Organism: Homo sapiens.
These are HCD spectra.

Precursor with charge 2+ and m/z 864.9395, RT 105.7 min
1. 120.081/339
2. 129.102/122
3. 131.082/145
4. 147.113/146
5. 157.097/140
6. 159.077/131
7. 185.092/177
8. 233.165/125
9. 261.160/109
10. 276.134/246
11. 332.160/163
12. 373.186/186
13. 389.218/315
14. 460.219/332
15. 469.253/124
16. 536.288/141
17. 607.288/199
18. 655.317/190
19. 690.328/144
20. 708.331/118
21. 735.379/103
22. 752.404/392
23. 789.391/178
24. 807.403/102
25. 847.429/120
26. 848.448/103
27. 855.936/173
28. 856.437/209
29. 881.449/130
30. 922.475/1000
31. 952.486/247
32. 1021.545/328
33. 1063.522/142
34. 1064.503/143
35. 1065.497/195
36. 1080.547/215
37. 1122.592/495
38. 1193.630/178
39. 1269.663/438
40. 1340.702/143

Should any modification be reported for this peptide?
No modifications to list.

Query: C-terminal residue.
K, that is, lysine.

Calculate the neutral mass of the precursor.
1727.864 Da. Working: subtract the proton mass 1.00728 from the m/z, then multiply by 2.

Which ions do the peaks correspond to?
147.11: y(1) | 469.25: y(5) | 655.32: y(7) | 922.48: y(10) | 1021.55: y(11) | 1122.59: y(12) | 1269.66: y(13) | 185.09: b(2) | 332.16: b(3) | 460.22: b(4) | 607.29: b(5) | 708.33: b(6) | 807.40: b(7) | 129.10: y(1)-H2O | 690.33: b(6)-H2O | 789.39: b(7)-H2O | 157.10: a(2) | 855.94: p-H2O++ | 276.13: internal FQ | 373.19: internal PFQ | 120.08: Imm-F | 856.44: p-H2O++ isotope

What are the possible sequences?
SPFQFTVGPLGEGGAHK
Match confidence: 0.99

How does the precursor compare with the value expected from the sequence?
The mass error is +0.8 ppm, as the calculated m/z is 864.9388.

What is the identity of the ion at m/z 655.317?
The peak at m/z 655.317 belongs to y(7), i.e. the last 7 residues (GEGGAHK), charge 1+.

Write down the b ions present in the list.
b2, b3, b4, b5, b6 and b7.